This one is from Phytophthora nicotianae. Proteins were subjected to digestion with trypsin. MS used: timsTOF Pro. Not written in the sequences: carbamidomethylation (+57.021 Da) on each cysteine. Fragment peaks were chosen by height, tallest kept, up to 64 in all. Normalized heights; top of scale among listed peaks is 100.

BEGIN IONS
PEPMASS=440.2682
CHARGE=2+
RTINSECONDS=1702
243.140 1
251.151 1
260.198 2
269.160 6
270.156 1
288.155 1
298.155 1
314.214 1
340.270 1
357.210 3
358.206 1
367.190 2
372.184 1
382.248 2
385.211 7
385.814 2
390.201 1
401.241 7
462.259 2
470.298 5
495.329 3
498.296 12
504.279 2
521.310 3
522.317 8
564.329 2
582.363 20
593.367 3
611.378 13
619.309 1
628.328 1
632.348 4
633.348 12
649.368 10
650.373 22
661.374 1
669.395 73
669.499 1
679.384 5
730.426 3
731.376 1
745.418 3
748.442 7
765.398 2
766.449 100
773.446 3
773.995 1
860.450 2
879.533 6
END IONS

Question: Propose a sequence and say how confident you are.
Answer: LPSSLLLH
How sure: 0.99
Not ruled out: n/a

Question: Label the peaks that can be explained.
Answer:
251.151: y2-H2O
269.160: y2
288.155: SSL internal
382.248: y3
385.211: b4
401.241: SSLL internal
470.298: a5
495.329: y4
498.296: b5
582.363: y5
593.367: b6-H2O
611.378: b6
669.395: y6
748.442: y7-H2O
766.449: y7
879.533: parent

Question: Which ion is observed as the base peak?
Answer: The signal at m/z 766.449 is annotated y7: the last 7 residues (PSSLLLH), charge 1+.